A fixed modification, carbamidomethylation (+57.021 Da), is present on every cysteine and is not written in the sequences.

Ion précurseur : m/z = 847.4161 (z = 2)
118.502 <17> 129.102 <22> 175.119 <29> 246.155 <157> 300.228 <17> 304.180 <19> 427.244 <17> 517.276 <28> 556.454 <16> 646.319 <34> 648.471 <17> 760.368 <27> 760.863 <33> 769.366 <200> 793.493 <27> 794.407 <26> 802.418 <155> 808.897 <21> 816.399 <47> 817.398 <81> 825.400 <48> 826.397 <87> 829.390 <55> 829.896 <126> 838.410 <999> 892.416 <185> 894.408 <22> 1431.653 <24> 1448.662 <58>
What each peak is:
838.410 p-H2O++
892.416 b8+
246.155 y2+
802.418 y7+
1448.662 b13+
646.319 y6+
760.863 b14++ isotope
175.119 y1+
517.276 y5+
760.368 b14++
1431.653 b13-NH3+
304.180 b2+
Peptide: FRETVSGDREAAEAR
Match confidence: fairly high
PTMs: none
Elemental formula: C69H112N24O26
Monoisotopic mass: 1692.8180 Da
Error: -0.2 ppm
Matched intensity: 67%
Observed mass: 1692.818 Da
Order not shown by the fragments: F1-R2, E3-D8, A11-E13

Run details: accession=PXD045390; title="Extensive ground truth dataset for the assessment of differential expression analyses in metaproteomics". Enzyme used for proteolysis: trypsin. The instrument in this experiment was Orbitrap Exploris 480; ions were fragmented by HCD.